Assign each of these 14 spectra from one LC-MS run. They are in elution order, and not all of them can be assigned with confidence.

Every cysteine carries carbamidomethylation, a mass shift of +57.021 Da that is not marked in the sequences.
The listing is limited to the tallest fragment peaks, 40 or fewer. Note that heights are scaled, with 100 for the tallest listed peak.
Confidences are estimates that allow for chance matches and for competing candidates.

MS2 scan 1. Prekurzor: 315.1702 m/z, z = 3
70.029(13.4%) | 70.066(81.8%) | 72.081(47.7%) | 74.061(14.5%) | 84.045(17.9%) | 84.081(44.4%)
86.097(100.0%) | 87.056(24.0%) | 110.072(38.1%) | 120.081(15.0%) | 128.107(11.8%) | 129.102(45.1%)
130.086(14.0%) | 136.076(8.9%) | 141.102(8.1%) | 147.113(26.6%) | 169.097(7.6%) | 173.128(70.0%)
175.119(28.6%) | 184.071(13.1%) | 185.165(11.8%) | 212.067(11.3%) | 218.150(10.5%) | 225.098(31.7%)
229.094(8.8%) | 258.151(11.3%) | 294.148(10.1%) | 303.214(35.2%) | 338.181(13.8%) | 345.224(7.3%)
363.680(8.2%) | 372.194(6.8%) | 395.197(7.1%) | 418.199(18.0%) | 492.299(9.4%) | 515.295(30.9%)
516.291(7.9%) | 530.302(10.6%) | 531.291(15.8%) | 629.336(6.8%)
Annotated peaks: imm. P = 70.066, imm. K-NH3 = 84.081, imm. L/I = 86.097, imm. N = 87.056, a2 = 173.128, y1 = 175.119, int. NN = 229.094, y4++ = 258.151, y2 = 303.214, y6-NH3++ = 363.680, y6++ = 372.194, y4 = 515.295, y5 = 629.336
Likeliest peptide: SINNPDKR
Certainty: high
PTMs: none | Source protein: ATP citrate synthase (MEDL_46335, A0A8S3TIU1) | Order not shown by the fragments: S1-I2, P5-D6

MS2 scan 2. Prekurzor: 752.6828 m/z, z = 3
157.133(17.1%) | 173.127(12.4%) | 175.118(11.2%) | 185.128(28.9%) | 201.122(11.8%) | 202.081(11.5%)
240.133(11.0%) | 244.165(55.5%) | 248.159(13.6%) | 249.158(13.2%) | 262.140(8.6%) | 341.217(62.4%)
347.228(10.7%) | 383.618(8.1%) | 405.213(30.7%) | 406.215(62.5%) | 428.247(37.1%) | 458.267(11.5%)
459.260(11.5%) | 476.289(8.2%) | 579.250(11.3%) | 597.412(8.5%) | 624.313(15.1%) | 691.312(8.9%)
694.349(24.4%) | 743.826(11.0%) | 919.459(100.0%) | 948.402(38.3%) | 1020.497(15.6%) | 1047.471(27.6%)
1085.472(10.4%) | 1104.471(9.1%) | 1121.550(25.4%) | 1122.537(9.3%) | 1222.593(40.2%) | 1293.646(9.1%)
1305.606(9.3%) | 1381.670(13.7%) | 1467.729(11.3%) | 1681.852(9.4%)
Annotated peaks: a2 = 157.133, b2 = 185.128, int. NS = 202.081, y2 = 244.165, y3 = 341.217, y4 = 428.247, int. PQHES = 579.250, y20+++ = 691.312, y6 = 694.349, y8 = 919.459, y9 = 1020.497, y10 = 1121.550, y11 = 1222.593, y12 = 1293.646
Likeliest peptide: LANSSSNDSSATTTPQHESPPK
Certainty: high
PTMs: none | Source protein: non-specific protein-tyrosine kinase (MEDL_1664, A0A8S3PQR1) | Order not shown by the fragments: L1-A2, N3-S10, P15-Q16, H17-E18, P21-K22

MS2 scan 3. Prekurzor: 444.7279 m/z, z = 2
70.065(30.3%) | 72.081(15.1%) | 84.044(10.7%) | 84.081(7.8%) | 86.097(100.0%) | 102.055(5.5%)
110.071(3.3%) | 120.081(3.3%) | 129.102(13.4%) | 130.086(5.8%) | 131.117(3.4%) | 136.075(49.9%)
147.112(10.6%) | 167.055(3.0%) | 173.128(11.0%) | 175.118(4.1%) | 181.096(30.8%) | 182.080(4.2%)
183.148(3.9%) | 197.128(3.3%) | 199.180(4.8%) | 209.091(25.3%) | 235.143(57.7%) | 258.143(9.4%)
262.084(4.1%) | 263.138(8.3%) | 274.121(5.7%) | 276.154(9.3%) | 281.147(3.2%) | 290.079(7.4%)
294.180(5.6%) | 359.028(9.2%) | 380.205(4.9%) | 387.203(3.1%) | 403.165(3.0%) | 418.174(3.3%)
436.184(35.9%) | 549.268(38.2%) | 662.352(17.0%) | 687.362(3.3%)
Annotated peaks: imm. P = 70.065, imm. E-H2O = 84.044, imm. K-NH3 = 84.081, imm. L/I = 86.097, a1 = 102.055, y1-H2O = 129.102, y1-NH3 = 130.086, y1 = 147.112, b2-H2O = 209.091, y2-H2O = 258.143, int. CE-CO = 262.084, int. LC = 274.121, y2 = 276.154, int. CE = 290.079, y6++ = 380.205, int. ILC = 387.203, int. LCE = 403.165, y3-H2O = 418.174, y3 = 436.184, y4 = 549.268, y5 = 662.352
Likeliest peptide: EPILCEK
Certainty: high
PTMs: only the fixed ones | Source protein: Isocitrate dehydrogenase [NADP] (MEDL_67662, A0A8S3VHW6) | Order not shown by the fragments: none

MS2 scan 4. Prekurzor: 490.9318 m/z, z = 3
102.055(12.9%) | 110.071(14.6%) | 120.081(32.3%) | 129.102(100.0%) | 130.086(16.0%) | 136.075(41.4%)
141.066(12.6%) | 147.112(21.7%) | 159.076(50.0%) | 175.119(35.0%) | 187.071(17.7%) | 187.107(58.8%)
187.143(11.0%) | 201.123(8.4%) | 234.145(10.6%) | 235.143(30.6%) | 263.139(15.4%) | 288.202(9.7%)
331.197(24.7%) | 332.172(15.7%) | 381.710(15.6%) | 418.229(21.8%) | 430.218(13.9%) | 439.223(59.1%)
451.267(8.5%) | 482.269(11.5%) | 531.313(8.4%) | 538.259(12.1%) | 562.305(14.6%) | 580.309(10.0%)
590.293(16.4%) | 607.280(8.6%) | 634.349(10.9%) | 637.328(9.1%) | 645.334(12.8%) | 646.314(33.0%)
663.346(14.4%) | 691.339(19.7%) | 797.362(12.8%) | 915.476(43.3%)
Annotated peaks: imm. E = 102.055, y1-H2O = 129.102, y1-NH3 = 130.086, y1 = 147.112, a2 = 159.076, b2 = 187.071, y2 = 234.145, y3 = 331.197, y4 = 418.229, y5 = 531.313, y12-NH3++ = 634.349, y9 = 915.476
Likeliest peptide: DAQIKPGTEISPSK
Certainty: high
PTMs: none | Source protein: SCRIB (MEDL_5101, A0A8S3Q6B9) | Order not shown by the fragments: D1-A2, Q3-K5, P6-E9

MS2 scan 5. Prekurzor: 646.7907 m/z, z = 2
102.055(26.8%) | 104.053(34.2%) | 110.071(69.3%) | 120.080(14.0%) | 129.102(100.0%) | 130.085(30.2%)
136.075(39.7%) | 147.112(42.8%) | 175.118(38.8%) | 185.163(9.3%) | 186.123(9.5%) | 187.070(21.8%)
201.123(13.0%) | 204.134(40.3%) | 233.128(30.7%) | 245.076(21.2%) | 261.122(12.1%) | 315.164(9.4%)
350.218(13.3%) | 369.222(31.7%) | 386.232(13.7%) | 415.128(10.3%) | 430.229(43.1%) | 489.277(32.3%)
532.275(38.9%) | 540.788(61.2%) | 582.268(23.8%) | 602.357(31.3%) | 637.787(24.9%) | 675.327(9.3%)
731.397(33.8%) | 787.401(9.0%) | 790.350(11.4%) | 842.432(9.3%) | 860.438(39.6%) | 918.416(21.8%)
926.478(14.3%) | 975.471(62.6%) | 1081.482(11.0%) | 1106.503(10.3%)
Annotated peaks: a1 = 102.055, imm. M = 104.053, y1-H2O = 129.102, y1-NH3 = 130.085, y1 = 147.112, y2-H2O = 186.123, b2 = 187.070, y2 = 204.134, int. DE = 245.076, y3-H2O = 315.164, b4-H2O = 415.128, y4 = 489.277, y10++ = 582.268, y5 = 602.357, precursor-H2O++ = 637.787, y6 = 731.397, y7-H2O = 842.432, y7 = 860.438, y8 = 975.471, y9 = 1106.503
Likeliest peptide: EGMDEEIREGK
Certainty: high
PTMs: none | Order not shown by the fragments: R8-E9

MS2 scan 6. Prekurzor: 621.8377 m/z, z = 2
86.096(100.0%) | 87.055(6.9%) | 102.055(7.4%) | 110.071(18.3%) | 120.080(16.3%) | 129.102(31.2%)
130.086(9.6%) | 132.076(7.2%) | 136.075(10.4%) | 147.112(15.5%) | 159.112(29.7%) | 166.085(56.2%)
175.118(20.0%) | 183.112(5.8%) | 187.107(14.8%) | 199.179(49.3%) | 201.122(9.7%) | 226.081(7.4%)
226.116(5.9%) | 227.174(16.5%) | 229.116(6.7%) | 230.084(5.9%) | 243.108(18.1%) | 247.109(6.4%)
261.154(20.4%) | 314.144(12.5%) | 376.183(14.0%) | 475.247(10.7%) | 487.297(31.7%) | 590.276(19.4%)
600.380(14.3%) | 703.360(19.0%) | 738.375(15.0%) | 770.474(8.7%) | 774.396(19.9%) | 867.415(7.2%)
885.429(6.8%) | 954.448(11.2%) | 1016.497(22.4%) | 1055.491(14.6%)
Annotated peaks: imm. L/I = 86.096, imm. N = 87.055, y1-H2O = 129.102, y1-NH3 = 130.086, y1 = 147.112, a2 = 199.179, int. ID-CO = 201.122, b2 = 227.174, int. ID = 229.116, int. NQ = 243.108, y2 = 261.154, int. NQA = 314.144, y3 = 376.183, y4 = 475.247, y5 = 590.276, y6 = 703.360, y7 = 774.396, y8-NH3 = 885.429, y9 = 1016.497
Likeliest peptide: IINQAIDVDNK
Certainty: high
PTMs: none | Source protein: TOM70 (MEDL_47687, A0A8S3U2T2) | Order not shown by the fragments: N3-Q4

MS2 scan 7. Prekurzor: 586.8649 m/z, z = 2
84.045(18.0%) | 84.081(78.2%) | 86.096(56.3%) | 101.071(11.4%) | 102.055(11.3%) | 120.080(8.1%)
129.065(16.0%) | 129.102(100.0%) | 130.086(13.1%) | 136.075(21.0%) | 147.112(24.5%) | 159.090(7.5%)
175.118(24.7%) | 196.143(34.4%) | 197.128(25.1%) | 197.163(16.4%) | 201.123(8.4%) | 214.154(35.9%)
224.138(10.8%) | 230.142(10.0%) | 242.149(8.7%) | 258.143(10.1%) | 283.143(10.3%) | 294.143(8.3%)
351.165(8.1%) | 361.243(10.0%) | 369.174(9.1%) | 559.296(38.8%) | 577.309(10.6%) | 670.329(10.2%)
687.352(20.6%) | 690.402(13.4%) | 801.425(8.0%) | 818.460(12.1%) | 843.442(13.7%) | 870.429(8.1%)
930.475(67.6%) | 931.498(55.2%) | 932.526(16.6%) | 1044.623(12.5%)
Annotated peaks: imm. E-H2O = 84.045, imm. K-NH3 = 84.081, imm. L/I = 86.096, imm. Q = 101.071, imm. E = 102.055, y1-H2O = 129.102, y1-NH3 = 130.086, y1 = 147.112, y3 = 361.243, y6 = 690.402, y7-NH3 = 801.425, y7 = 818.460, y9 = 1044.623
Likeliest peptide: KILQSLETLK
Certainty: high
PTMs: none | Source protein: Small ribosomal subunit protein eS19 (MEDL_41839, A0A8S3T4R2) | Order not shown by the fragments: S5-E7, T8-L9

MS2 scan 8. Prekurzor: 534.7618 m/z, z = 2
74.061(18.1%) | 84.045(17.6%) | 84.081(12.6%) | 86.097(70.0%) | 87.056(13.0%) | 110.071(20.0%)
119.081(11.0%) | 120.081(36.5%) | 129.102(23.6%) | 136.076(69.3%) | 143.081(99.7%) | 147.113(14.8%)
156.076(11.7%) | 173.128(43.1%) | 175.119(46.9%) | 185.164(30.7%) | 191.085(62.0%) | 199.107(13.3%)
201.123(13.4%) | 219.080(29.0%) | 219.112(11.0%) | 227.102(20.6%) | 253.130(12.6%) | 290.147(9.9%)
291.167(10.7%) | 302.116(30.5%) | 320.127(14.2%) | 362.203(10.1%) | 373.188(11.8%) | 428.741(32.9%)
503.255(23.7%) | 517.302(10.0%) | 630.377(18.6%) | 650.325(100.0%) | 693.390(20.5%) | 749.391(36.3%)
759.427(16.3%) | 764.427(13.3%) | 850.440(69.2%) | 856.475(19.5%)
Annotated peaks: imm. T = 74.061, imm. N = 87.056, imm. F = 120.081, y1 = 175.119, a2 = 191.085, b2 = 219.080, y2 = 290.147, b3-H2O = 302.116, b3 = 320.127, y4 = 503.255, y5 = 650.325, y6 = 749.391, y7 = 850.440
Likeliest peptide: SMTVFNVDR
Certainty: high
PTMs: none | Source protein: SCRIB (MEDL_5101, A0A8S3Q6B9) | Order not shown by the fragments: S1-M2, N6-V7

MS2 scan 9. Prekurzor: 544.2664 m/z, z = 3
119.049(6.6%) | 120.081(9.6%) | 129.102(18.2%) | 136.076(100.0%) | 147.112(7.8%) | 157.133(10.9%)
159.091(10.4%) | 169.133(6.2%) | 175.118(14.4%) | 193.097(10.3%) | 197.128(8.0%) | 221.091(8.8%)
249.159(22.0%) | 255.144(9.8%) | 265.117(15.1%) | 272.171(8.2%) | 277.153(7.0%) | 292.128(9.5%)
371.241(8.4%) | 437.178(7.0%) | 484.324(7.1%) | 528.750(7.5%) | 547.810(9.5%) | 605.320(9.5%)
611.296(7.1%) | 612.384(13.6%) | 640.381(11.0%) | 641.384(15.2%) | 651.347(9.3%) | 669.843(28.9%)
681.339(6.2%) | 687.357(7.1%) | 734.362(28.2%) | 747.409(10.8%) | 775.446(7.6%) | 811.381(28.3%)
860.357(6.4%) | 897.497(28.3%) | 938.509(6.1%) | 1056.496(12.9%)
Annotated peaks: imm. Y = 136.076, int. VP-CO = 169.133, y1 = 175.118, int. YG-CO = 193.097, int. VP = 197.128, int. YG = 221.091, y2-NH3 = 255.144, a2 = 265.117, y2 = 272.171, int. YGA = 292.128, y3 = 371.241, y4 = 484.324, y9++ = 547.810, y10++ = 605.320, y6 = 612.384, y11++ = 669.843, y12++ = 734.362, y7 = 775.446, y8 = 938.509
Likeliest peptide: YEEDRYYGAIVPR
Certainty: high
PTMs: none | Source protein: DNA polymerase subunit gamma-1 (MEDL_34650, A0A8S3SMI3) | Order not shown by the fragments: G8-A9

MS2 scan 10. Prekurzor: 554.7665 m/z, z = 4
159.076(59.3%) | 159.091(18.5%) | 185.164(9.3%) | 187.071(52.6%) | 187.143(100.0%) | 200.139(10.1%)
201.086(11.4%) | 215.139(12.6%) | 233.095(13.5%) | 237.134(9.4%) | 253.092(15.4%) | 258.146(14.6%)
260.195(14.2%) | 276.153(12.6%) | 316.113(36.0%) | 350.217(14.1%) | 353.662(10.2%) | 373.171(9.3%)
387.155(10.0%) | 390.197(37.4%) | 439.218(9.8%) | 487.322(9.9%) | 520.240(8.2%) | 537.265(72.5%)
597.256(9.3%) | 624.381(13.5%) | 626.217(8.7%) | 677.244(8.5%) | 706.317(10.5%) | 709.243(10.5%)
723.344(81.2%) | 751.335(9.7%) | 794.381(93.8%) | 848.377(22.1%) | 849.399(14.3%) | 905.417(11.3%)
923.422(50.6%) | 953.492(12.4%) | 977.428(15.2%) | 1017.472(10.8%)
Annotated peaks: y3++ = 187.143, b2 = 215.139, y2 = 260.195, y4 = 487.322, y15+++ = 597.256, y5 = 624.381, y8 = 1017.472
Likeliest peptide: TIIVHDDGNSFDM(+15.99)MHNLIK
Certainty: low
Close rivals: TIIVHDDGNSFDMM(+15.99)HNLIK, low
Source protein: HLCS (MEDL_61780, A0A8S3V5B8)

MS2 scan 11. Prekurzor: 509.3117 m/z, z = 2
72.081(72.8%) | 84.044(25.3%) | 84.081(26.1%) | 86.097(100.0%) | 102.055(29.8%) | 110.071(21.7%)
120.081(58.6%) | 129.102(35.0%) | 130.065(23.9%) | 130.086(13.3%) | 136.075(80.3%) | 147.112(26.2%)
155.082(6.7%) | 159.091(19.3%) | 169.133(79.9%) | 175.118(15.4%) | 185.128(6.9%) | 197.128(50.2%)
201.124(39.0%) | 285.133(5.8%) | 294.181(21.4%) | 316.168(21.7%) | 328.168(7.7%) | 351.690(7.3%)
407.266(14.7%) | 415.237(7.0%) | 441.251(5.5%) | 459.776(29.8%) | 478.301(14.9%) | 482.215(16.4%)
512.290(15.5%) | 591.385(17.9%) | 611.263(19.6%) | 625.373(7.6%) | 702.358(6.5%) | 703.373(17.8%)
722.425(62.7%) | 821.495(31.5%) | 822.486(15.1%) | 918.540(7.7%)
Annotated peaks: imm. V = 72.081, imm. K-NH3 = 84.081, imm. L/I = 86.097, imm. F = 120.081, y1-H2O = 129.102, y1-NH3 = 130.086, y1 = 147.112, a2 = 169.133, int. LA = 185.128, b2 = 197.128, y2 = 294.181, int. MLA = 316.168, int. PVM = 328.168, y3 = 407.266, int. VMLA = 415.237, int. PVML = 441.251, y8++ = 459.776, y4 = 478.301, int. PVMLA = 512.290, y5 = 591.385, int. PVMLAL = 625.373, y6 = 722.425, y7 = 821.495, y8 = 918.540
Likeliest peptide: VPVMLALFK
Certainty: high
PTMs: none | Source protein: SEL1 (MEDL_1720, A0A8S3PQL9) | Order not shown by the fragments: none

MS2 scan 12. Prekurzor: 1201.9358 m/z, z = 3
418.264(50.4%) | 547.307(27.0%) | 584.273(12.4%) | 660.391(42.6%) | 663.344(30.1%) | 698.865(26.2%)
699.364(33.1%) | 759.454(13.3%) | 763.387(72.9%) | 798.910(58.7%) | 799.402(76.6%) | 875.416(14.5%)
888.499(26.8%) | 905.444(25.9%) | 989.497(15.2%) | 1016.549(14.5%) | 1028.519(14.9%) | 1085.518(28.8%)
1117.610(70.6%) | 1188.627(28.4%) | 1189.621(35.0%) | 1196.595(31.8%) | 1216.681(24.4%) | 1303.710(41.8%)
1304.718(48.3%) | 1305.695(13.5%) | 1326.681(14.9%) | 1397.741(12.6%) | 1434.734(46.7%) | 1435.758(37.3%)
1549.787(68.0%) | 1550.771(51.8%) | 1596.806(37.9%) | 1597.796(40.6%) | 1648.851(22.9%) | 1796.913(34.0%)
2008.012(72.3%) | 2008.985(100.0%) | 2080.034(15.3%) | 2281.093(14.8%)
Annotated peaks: y4 = 418.264, y5 = 547.307, b6 = 584.273, y6 = 660.391, b12++ = 663.344, b13++ = 698.865, b13++ M+1 = 699.364, y7 = 759.454, b14++ = 763.387, b15++ = 798.910, b8 = 875.416, y8 = 888.499, y9 = 1016.549, b20++ = 1085.518, y10 = 1117.610, b11 = 1188.627, b11 M+1 = 1189.621, y11 = 1216.681, y12 = 1303.710, y12 M+1 = 1304.718, y13 = 1434.734, y14 = 1549.787, b15 = 1596.806, b15 M+1 = 1597.796, y15 = 1648.851, y18 = 2008.012
Likeliest peptide: GPVNTDKYLSIHAEAPDFVDMSVTQEVLETGIK
Certainty: high
PTMs: none | Source protein: ATP synthase subunit beta (Q6PTH6) | Order not shown by the fragments: G1-D6, K7-Y8, L9-I11, P16-F18, T30-K33

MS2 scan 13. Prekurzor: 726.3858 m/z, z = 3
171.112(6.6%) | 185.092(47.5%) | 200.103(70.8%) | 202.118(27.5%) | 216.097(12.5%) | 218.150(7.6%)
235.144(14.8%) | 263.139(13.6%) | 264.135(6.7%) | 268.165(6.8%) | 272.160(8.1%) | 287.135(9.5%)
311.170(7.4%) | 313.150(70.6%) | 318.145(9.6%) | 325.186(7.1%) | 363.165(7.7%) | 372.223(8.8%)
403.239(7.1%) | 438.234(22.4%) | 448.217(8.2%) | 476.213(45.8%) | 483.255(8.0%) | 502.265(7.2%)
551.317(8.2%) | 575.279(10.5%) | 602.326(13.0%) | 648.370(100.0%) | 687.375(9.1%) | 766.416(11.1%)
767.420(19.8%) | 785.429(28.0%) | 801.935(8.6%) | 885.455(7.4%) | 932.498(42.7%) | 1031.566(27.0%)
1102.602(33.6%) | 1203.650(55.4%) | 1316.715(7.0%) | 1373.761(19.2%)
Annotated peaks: int. VA = 171.112, b2 = 185.092, int. AQ = 200.103, int. SAG = 216.097, y2 = 218.150, int. YV-CO = 235.144, int. YV = 263.139, int. PIG = 268.165, int. GLT = 272.160, int. ASAG = 287.135, b3 = 313.150, int. AQY = 363.165, y4 = 438.234, a4 = 448.217, b4 = 476.213, int. PIGYA = 502.265, y5 = 551.317, b5 = 575.279, y11++ = 602.326, y6 = 648.370, y13++ = 687.375, y15++ = 766.416, y7 = 785.429, y16++ = 801.935, y8 = 932.498, y9 = 1031.566, y10 = 1102.602, y11 = 1203.650, y13 = 1373.761
Likeliest peptide: (+42.01)-AAQYVASAGLTAVFHPIGYAK
Certainty: high
PTMs: acetylation on the N-terminus | Source protein: MTCH (MEDL_12121, A0A8S3QQS7) | Order not shown by the fragments: A1-A2, S7-A8, G9-L10, G18-Y19, A20-K21

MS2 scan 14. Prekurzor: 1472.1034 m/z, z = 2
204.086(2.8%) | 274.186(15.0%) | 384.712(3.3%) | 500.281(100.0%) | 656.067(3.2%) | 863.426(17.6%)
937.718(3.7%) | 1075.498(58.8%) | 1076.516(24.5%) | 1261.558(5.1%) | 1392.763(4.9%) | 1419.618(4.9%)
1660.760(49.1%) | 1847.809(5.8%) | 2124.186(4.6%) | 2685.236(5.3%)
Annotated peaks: y2 = 274.186, y4 = 500.281, y7 = 863.426, y9 = 1075.498, y15 = 1660.760
Likeliest peptide: DGNEYDGWCWPGSSAWPDFTDPEVR
Certainty: low

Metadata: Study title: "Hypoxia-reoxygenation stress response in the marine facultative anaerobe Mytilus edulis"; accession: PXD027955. The sample was prepared from Mytilus edulis. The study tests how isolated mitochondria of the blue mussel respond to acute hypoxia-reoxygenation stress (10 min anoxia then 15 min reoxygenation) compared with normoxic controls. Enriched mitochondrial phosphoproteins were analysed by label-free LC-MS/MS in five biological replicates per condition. Experimental condition: material: digestive gland mitochondria; extract: phosphoprotein enrichment; treatment: hypoxia-reoxygenation (10 min anoxia, 15 min reoxygenation). Proteins were subjected to digestion with trypsin. The spectra were recorded on Q Exactive.